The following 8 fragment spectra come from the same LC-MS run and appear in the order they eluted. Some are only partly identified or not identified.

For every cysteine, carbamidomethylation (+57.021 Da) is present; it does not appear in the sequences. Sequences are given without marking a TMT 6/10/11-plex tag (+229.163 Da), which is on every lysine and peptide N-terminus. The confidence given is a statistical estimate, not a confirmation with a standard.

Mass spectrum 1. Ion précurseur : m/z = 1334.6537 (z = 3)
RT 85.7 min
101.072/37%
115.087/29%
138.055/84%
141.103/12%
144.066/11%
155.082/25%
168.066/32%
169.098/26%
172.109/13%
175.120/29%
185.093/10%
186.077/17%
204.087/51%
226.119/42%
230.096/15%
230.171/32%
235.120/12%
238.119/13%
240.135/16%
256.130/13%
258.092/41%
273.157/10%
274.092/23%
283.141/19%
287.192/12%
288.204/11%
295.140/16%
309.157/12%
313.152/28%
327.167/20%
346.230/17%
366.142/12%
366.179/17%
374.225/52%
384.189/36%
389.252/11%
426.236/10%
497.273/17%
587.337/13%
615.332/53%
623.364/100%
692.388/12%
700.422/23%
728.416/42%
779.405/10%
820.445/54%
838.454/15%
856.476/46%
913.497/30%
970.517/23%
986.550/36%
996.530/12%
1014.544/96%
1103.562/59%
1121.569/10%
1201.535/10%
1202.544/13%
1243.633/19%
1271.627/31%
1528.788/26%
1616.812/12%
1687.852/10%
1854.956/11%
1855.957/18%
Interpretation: GSPGSIQGTPCPGTQLGPQPAASPSQLPADQS(+79.97)PHTLR (very likely)
Annotated peaks:
101.072/37% "immonium Q"
115.087/29% "none"
138.055/84% "none"
141.103/12% "int(PA-CO)"
144.066/11% "none"
155.082/25% "int(PG)"
168.066/32% "none"
169.098/26% "int(PA)"
172.109/13% "none"
175.120/29% "y1"
185.093/10% "int(SP)"
186.077/17% "none"
204.087/51% "none"
226.119/42% "int(PQ)"
230.096/15% "int(PC-CO)"
230.171/32% "cleaved tag"
235.120/12% "int(PH)"
238.119/13% "int(GTP-H2O)"
240.135/16% "int(PAA)"
256.130/13% "int(GTP)"
258.092/41% "int(PC)"
273.157/10% "none"
274.092/23% "none"
283.141/19% "int(GPQ)"
287.192/12% "b1"
288.204/11% "y2"
295.140/16% "int(PSQ-H2O)"
309.157/12% "none"
313.152/28% "int(PSQ)"
327.167/20% "int(PAAS)"
346.230/17% "a2"
366.142/12% "none"
366.179/17% "none"
374.225/52% "b2"
384.189/36% "int(QGTP)"
389.252/11% "y3"
426.236/10% "int(PSQL)"
497.273/17% "int(PGTQL)"
587.337/13% "a5"
615.332/53% "b5"
623.364/100% "y5"
692.388/12% "y6-H3PO4"
700.422/23% "a6"
728.416/42% "b6"
779.405/10% "none"
820.445/54% "y7-H3PO4"
838.454/15% "none"
856.476/46% "b7"
913.497/30% "b8"
970.517/23% "none"
986.550/36% "a9"
996.530/12% "b9-H2O"
1014.544/96% "b9"
1103.562/59% "y10-H3PO4"
1121.569/10% "none"
1201.535/10% "y10"
1202.544/13% "y10+i"
1243.633/19% "a11"
1271.627/31% "b11"
1528.788/26% "y14-H3PO4"
1616.812/12% "none"
1687.852/10% "none"
1854.956/11% "y18-H3PO4"
1855.957/18% "y18-H3PO4+i"

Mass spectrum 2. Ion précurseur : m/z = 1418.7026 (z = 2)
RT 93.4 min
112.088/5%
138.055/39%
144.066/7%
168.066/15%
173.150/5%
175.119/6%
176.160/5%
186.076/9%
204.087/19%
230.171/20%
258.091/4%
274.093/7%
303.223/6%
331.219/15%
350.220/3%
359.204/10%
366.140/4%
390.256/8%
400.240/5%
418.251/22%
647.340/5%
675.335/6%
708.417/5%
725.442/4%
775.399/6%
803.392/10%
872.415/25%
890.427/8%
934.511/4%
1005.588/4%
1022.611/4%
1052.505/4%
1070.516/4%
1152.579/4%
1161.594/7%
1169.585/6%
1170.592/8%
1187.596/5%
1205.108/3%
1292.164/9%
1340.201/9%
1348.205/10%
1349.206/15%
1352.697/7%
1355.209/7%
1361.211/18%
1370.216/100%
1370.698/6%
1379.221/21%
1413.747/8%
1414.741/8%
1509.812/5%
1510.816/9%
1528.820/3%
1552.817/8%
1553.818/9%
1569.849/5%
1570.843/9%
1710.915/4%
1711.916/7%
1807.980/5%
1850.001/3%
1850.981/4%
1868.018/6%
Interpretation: TSPCQSPT(+79.97)VPEYSAPSLPIRPSR (toss-up) / TSPCQS(+79.97)PTVPEYSAPSLPIRPSR (long shot) / TSPCQSPTVPEYS(+79.97)APSLPIRPSR (long shot) / TSPCQSPTVPEY(+79.97)SAPSLPIRPSR (long shot)
Annotated peaks, taking the likeliest candidate:
112.088/5% "immonium R-NH3"
138.055/39% "none"
144.066/7% "none"
168.066/15% "none"
173.150/5% "none"
175.119/6% "y1"
176.160/5% "none"
186.076/9% "none"
204.087/19% "none"
230.171/20% "cleaved tag"
258.091/4% "none"
274.093/7% "none"
303.223/6% "a1"
331.219/15% "b1"
350.220/3% "none"
359.204/10% "y3"
366.140/4% "none"
390.256/8% "a2"
400.240/5% "b2-H2O"
418.251/22% "b2"
647.340/5% "a4"
675.335/6% "b4"
708.417/5% "y6-NH3"
725.442/4% "y6"
775.399/6% "a5"
803.392/10% "b5"
872.415/25% "b6-H2O"
890.427/8% "b6"
934.511/4% "none"
1005.588/4% "y9-NH3"
1022.611/4% "y9"
1052.505/4% "none"
1070.516/4% "b8-H3PO4"
1152.579/4% "none"
1161.594/7% "none"
1169.585/6% "b9-H3PO4"
1170.592/8% "none"
1187.596/5% "none"
1205.108/3% "none"
1292.164/9% "none"
1340.201/9% "none"
1348.205/10% "none"
1349.206/15% "none"
1352.697/7% "none"
1355.209/7% "none"
1361.211/18% "none"
1370.216/100% "none"
1370.698/6% "none"
1379.221/21% "none"
1413.747/8% "none"
1414.741/8% "none"
1509.812/5% "none"
1510.816/9% "none"
1528.820/3% "none"
1552.817/8% "y14-NH3"
1553.818/9% "y14-NH3+i"
1569.849/5% "y14"
1570.843/9% "y14+i"
1710.915/4% "none"
1711.916/7% "none"
1807.980/5% "none"
1850.001/3% "none"
1850.981/4% "none"
1868.018/6% "none"

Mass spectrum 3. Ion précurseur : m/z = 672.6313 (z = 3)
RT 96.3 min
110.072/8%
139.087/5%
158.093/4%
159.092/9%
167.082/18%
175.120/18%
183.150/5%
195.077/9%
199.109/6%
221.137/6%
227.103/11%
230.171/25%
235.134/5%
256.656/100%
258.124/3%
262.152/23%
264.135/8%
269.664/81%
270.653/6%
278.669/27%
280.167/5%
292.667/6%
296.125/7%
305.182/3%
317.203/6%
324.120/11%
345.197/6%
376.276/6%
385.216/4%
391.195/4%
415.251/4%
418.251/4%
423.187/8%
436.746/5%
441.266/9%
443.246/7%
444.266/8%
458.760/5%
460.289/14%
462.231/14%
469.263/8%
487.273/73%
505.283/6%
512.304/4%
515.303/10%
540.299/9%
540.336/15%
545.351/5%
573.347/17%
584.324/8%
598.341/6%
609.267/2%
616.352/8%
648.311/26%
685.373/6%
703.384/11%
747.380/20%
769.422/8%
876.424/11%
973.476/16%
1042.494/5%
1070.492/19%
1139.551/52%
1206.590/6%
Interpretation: STS(+79.97)PPPS(+79.97)PEVWAESR (near certain)
Annotated peaks:
110.072/8% "none"
139.087/5% "none"
158.093/4% "y1-NH3"
159.092/9% "immonium W"
167.082/18% "none"
175.120/18% "y1"
183.150/5% "none"
195.077/9% "none"
199.109/6% "none"
221.137/6% "none"
227.103/11% "none"
230.171/25% "cleaved tag"
235.134/5% "none"
256.656/100% "none"
258.124/3% "none"
262.152/23% "y2"
264.135/8% "none"
269.664/81% "none"
270.653/6% "none"
278.669/27% "none"
280.167/5% "none"
292.667/6% "none"
296.125/7% "none"
305.182/3% "none"
317.203/6% "b1"
324.120/11% "none"
345.197/6% "none"
376.276/6% "none"
385.216/4% "none"
391.195/4% "y3"
415.251/4% "none"
418.251/4% "b2"
423.187/8% "none"
436.746/5% "none"
441.266/9% "none"
443.246/7% "none"
444.266/8% "none"
458.760/5% "none"
460.289/14% "none"
462.231/14% "y4"
469.263/8% "none"
487.273/73% "b3-H3PO4"
505.283/6% "none"
512.304/4% "none"
515.303/10% "none"
540.299/9% "none"
540.336/15% "none"
545.351/5% "none"
573.347/17% "none"
584.324/8% "b4-H3PO4"
598.341/6% "none"
609.267/2% "none"
616.352/8% "none"
648.311/26% "y5"
685.373/6% "none"
703.384/11% "none"
747.380/20% "y6"
769.422/8% "none"
876.424/11% "none"
973.476/16% "y8"
1042.494/5% "none"
1070.492/19% "none"
1139.551/52% "y10-H3PO4"
1206.590/6% "none"

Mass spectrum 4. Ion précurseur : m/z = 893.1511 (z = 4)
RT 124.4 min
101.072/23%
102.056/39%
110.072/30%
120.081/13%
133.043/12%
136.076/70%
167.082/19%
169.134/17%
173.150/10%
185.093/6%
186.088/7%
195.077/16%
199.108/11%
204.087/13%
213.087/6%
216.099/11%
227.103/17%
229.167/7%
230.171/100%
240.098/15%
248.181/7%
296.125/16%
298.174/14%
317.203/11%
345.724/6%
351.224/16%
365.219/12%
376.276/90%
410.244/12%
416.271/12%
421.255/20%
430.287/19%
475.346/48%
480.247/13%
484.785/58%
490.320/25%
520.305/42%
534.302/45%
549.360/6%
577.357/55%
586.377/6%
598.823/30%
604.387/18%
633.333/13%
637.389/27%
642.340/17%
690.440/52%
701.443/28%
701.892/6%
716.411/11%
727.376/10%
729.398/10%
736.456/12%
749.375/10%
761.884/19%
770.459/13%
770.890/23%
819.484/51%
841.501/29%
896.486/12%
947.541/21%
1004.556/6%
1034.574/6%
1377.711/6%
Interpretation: SLFLEQSSAGQYTNS(+79.97)DEEDGYAS(+79.97)PEVK (long shot) / SLFLEQSS(+79.97)AGQYTNSDEEDGYAS(+79.97)PEVK (long shot) / SLFLEQSSAGQYT(+79.97)NSDEEDGYAS(+79.97)PEVK (long shot) / SLFLEQSSAGQY(+79.97)TNSDEEDGYAS(+79.97)PEVK (long shot)
Annotated peaks, taking the likeliest candidate:
101.072/23% "immonium Q"
102.056/39% "immonium E"
110.072/30% "none"
120.081/13% "immonium F"
133.043/12% "none"
136.076/70% "immonium Y"
167.082/19% "none"
169.134/17% "none"
173.150/10% "none"
185.093/6% "none"
186.088/7% "int(GQ)"
195.077/16% "none"
199.108/11% "int(PE-CO)"
204.087/13% "none"
213.087/6% "none"
216.099/11% "int(QS)"
227.103/17% "int(PE)"
229.167/7% "none"
230.171/100% "cleaved tag"
240.098/15% "none"
248.181/7% "none"
296.125/16% "none"
298.174/14% "none"
317.203/11% "b1"
345.724/6% "none"
351.224/16% "y4(2+)"
365.219/12% "none"
376.276/90% "y1"
410.244/12% "none"
416.271/12% "none"
421.255/20% "y6-H3PO4(2+)"
430.287/19% "b2"
475.346/48% "y2"
480.247/13% "none"
484.785/58% "none"
490.320/25% "none"
520.305/42% "none"
534.302/45% "none"
549.360/6% "a3"
577.357/55% "b3"
586.377/6% "y3-H2O"
598.823/30% "none"
604.387/18% "y3"
633.333/13% "none"
637.389/27% "none"
642.340/17% "none"
690.440/52% "b4"
701.443/28% "y4"
701.892/6% "none"
716.411/11% "none"
727.376/10% "none"
729.398/10% "none"
736.456/12% "none"
749.375/10% "none"
761.884/19% "none"
770.459/13% "y5-H3PO4"
770.890/23% "none"
819.484/51% "b5"
841.501/29% "y6-H3PO4"
896.486/12% "none"
947.541/21% "b6"
1004.556/6% "y7-H3PO4"
1034.574/6% "b7"
1377.711/6% "none"

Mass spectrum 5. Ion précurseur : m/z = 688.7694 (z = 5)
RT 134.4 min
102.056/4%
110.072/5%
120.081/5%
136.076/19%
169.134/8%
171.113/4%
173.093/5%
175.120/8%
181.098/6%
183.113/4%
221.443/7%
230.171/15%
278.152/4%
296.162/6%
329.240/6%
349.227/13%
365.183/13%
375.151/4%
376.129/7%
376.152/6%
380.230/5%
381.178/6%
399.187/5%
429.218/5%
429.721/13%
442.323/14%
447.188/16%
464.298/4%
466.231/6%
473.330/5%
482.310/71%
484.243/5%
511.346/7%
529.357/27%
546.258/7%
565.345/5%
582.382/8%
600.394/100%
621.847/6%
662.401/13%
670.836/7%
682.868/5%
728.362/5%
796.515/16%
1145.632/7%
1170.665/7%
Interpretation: VISAPVSDATPDYAVVTALPPTSTPPT(+79.97)PPLR (very likely)
Annotated peaks:
102.056/4% "none"
110.072/5% "none"
120.081/5% "none"
136.076/19% "immonium Y"
169.134/8% "none"
171.113/4% "int(AV)"
173.093/5% "int(AT)"
175.120/8% "y1"
181.098/6% "none"
183.113/4% "none"
221.443/7% "none"
230.171/15% "cleaved tag"
278.152/4% "int(PPT-H2O)"
296.162/6% "int(PPT)"
329.240/6% "b1"
349.227/13% "none"
365.183/13% "none"
375.151/4% "int(SDAT)"
376.129/7% "int(PPT(+79.97))"
376.152/6% "int(PDY)"
380.230/5% "y7-H3PO4(2+)"
381.178/6% "none"
399.187/5% "int(PVSD)"
429.218/5% "y7(2+)"
429.721/13% "none"
442.323/14% "b2"
447.188/16% "int(PDYA)"
464.298/4% "y4-H2O"
466.231/6% "none"
473.330/5% "none"
482.310/71% "y4"
484.243/5% "int(PPTST)"
511.346/7% "b3-H2O"
529.357/27% "b3"
546.258/7% "int(PDYAV)"
565.345/5% "y5-H3PO4"
582.382/8% "b4-H2O"
600.394/100% "b4"
621.847/6% "y12-H3PO4(2+)"
662.401/13% "y6-H3PO4"
670.836/7% "y12(2+)"
682.868/5% "none"
728.362/5% "none"
796.515/16% "b6"
1145.632/7% "y11-H3PO4"
1170.665/7% "b10"

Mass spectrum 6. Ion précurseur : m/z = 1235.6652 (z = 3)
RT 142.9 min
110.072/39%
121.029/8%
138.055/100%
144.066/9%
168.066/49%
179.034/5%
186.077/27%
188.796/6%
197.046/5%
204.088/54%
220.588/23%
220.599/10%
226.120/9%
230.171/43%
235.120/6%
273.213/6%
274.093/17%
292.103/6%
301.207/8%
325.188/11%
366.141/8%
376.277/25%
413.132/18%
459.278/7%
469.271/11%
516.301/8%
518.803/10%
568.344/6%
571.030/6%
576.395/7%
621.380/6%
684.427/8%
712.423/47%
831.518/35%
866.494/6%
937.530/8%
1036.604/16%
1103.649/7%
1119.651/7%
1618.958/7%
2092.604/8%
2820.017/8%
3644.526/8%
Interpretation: ASAGPVPGAVVIAEGLHPSLPSPTGNST(+79.97)PLGTSK (toss-up) / ASAGPVPGAVVIAEGLHPSLPS(+79.97)PTGNSTPLGTSK (long shot) / ASAGPVPGAVVIAEGLHPSLPSPTGNS(+79.97)TPLGTSK (long shot) / ASAGPVPGAVVIAEGLHPS(+79.97)LPSPTGNSTPLGTSK (long shot)
Annotated peaks, taking the likeliest candidate:
110.072/39% "immonium H"
121.029/8% "none"
138.055/100% "none"
144.066/9% "none"
168.066/49% "none"
179.034/5% "none"
186.077/27% "none"
188.796/6% "none"
197.046/5% "none"
204.088/54% "none"
220.588/23% "none"
220.599/10% "none"
226.120/9% "int(AGP)"
230.171/43% "cleaved tag"
235.120/6% "none"
273.213/6% "a1"
274.093/17% "none"
292.103/6% "none"
301.207/8% "b1"
325.188/11% "int(AGPV)"
366.141/8% "none"
376.277/25% "y1"
413.132/18% "none"
459.278/7% "b3"
469.271/11% "none"
516.301/8% "b4"
518.803/10% "none"
568.344/6% "none"
571.030/6% "none"
576.395/7% "none"
621.380/6% "y4"
684.427/8% "a6"
712.423/47% "b6"
831.518/35% "y6"
866.494/6% "b8"
937.530/8% "b9"
1036.604/16% "b10"
1103.649/7% "none"
1119.651/7% "none"
1618.958/7% "b16"
2092.604/8% "none"
2820.017/8% "none"
3644.526/8% "none"

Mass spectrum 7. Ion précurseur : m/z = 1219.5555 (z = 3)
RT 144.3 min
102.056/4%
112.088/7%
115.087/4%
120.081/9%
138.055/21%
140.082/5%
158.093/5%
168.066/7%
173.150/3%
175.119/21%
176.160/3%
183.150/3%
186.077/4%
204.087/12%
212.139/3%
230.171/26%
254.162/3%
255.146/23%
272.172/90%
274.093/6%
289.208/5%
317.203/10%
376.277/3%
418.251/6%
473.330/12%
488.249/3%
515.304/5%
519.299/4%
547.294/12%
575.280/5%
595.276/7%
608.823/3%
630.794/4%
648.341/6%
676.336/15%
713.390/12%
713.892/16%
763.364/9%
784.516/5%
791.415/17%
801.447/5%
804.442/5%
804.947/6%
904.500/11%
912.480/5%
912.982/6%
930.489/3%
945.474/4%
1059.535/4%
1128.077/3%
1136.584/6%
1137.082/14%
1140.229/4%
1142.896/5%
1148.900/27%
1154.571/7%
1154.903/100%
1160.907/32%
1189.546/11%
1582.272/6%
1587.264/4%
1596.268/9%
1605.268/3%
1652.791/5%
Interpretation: STEESLS(+79.97)EDAFTESELS(+79.97)PIREELLSSEPR (very likely) / STEES(+79.97)LSEDAFTESELS(+79.97)PIREELLSSEPR (long shot)
Annotated peaks, taking the likeliest candidate:
102.056/4% "immonium E"
112.088/7% "immonium R-NH3"
115.087/4% "none"
120.081/9% "immonium F"
138.055/21% "none"
140.082/5% "none"
158.093/5% "y1-NH3"
168.066/7% "none"
173.150/3% "none"
175.119/21% "y1"
176.160/3% "none"
183.150/3% "none"
186.077/4% "none"
204.087/12% "none"
212.139/3% "none"
230.171/26% "cleaved tag"
254.162/3% "y2-H2O"
255.146/23% "y2-NH3"
272.172/90% "y2"
274.093/6% "none"
289.208/5% "a1"
317.203/10% "b1"
376.277/3% "none"
418.251/6% "b2"
473.330/12% "none"
488.249/3% "y4"
515.304/5% "none"
519.299/4% "a3"
547.294/12% "b3"
575.280/5% "y5"
595.276/7% "none"
608.823/3% "none"
630.794/4% "none"
648.341/6% "a4"
676.336/15% "b4"
713.390/12% "y12(2+)"
713.892/16% "y12(2+)+i"
763.364/9% "b5"
784.516/5% "none"
791.415/17% "none"
801.447/5% "y7"
804.442/5% "y14-H3PO4(2+)"
804.947/6% "y14-H3PO4(2+)+i"
904.500/11% "none"
912.480/5% "y8-H2O"
912.982/6% "none"
930.489/3% "y8"
945.474/4% "b7-H3PO4"
1059.535/4% "y9"
1128.077/3% "none"
1136.584/6% "y20-H3PO4(2+)"
1137.082/14% "y20-H3PO4(2+)+i"
1140.229/4% "none"
1142.896/5% "none"
1148.900/27% "none"
1154.571/7% "none"
1154.903/100% "none"
1160.907/32% "none"
1189.546/11% "b9-H3PO4"
1582.272/6% "none"
1587.264/4% "none"
1596.268/9% "none"
1605.268/3% "none"
1652.791/5% "none"

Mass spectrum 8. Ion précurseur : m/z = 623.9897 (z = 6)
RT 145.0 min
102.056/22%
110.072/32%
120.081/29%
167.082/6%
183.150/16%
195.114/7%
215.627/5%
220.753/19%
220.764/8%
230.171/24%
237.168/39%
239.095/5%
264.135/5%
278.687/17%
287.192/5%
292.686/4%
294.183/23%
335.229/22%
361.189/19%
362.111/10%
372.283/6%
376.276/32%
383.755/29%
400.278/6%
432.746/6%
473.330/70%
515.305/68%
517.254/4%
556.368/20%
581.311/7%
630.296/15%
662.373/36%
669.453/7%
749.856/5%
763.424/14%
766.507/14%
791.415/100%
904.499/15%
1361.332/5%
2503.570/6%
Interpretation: GLDFEIPPPS(+79.97)PPLNLHELSGPAEGTPLT(+79.97)PK (toss-up) / GLDFEIPPPSPPLNLHELSGPAEGT(+79.97)PLT(+79.97)PK (long shot) / GLDFEIPPPSPPLNLHELS(+79.97)GPAEGTPLT(+79.97)PK (long shot)
Annotated peaks, taking the likeliest candidate:
102.056/22% "immonium E"
110.072/32% "immonium H"
120.081/29% "immonium F"
167.082/6% "none"
183.150/16% "none"
195.114/7% "int(PP)"
215.627/5% "none"
220.753/19% "none"
220.764/8% "none"
230.171/24% "cleaved tag"
237.168/39% "y2(2+)"
239.095/5% "none"
264.135/5% "none"
278.687/17% "y3-H3PO4(2+)"
287.192/5% "b1"
292.686/4% "none"
294.183/23% "none"
335.229/22% "y4-H3PO4(2+)"
361.189/19% "none"
362.111/10% "int(PPS(+79.97))"
372.283/6% "a2"
376.276/32% "y1"
383.755/29% "y5-H3PO4(2+)"
400.278/6% "b2"
432.746/6% "y5(2+)"
473.330/70% "y2"
515.305/68% "b3"
517.254/4% "none"
556.368/20% "y3-H3PO4"
581.311/7% "none"
630.296/15% "none"
662.373/36% "b4"
669.453/7% "y4-H3PO4"
749.856/5% "none"
763.424/14% "a5"
766.507/14% "y5-H3PO4"
791.415/100% "b5"
904.499/15% "b6"
1361.332/5% "none"
2503.570/6% "none"

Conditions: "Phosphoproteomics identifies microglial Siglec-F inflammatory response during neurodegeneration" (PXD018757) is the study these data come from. The sample material stems from Mus musculus. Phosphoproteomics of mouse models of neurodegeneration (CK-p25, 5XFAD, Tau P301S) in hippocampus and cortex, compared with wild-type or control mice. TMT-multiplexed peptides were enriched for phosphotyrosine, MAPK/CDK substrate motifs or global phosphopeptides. The sample: method: TMT labelled, phosphopeptide enrichment, LC-MS/MS. Enzyme used for proteolysis: trypsin. The method of fragmentation was HCD.